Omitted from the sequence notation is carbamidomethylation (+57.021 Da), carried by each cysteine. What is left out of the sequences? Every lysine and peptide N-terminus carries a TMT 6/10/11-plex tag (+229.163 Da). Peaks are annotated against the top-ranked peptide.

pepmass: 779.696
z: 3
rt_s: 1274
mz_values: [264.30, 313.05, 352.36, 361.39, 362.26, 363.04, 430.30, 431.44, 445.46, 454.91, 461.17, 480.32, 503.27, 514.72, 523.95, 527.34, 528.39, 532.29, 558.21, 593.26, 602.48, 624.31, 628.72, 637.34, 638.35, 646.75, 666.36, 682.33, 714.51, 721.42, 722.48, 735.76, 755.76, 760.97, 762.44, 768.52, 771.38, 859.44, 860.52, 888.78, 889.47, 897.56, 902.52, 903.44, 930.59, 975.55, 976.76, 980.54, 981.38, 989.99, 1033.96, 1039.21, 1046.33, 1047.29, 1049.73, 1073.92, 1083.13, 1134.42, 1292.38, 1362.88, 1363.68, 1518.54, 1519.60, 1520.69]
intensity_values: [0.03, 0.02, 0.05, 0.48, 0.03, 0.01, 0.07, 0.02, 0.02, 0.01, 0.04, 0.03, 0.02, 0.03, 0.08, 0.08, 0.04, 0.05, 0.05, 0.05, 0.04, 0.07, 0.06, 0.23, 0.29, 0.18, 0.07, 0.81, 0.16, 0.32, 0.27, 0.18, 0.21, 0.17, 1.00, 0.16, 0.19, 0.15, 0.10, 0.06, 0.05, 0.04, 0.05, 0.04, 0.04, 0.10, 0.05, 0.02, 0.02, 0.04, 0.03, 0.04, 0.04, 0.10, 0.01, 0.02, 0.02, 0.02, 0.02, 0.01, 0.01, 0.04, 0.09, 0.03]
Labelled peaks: y4 = 430.30; y5 +P = 527.34; y5++ = 264.30; y6 +P = 624.31; y7 +P = 721.42; y7++ = 361.39; y9 +SS(ph) = 975.55; b4 = 532.29; b7 +PCL = 902.52; b6-H2O = 771.38; y10++ or b9++ = 523.95; b12-H2O++ or y13-H2O++ = 637.34; y13++ or b12++ = 646.75; y4 M+1 = 431.44
Hits:
  AGSSPCLGSSSAASS(ph)PPPPASR (prob. 0.80)
  AGSSPCLGSSSAAS(ph)SPPPPASR (prob. 0.10)
Positional isomers that this scan does not fully resolve.
Protein's organism: Homo sapiens

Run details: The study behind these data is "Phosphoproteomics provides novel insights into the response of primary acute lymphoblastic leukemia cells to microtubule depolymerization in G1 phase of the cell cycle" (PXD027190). Sample species: Homo sapiens. Peptides were produced with trypsin as the protease. Source instrument: Orbitrap Fusion Lumos. Expect fragment mass errors of up to 0.5 m/z.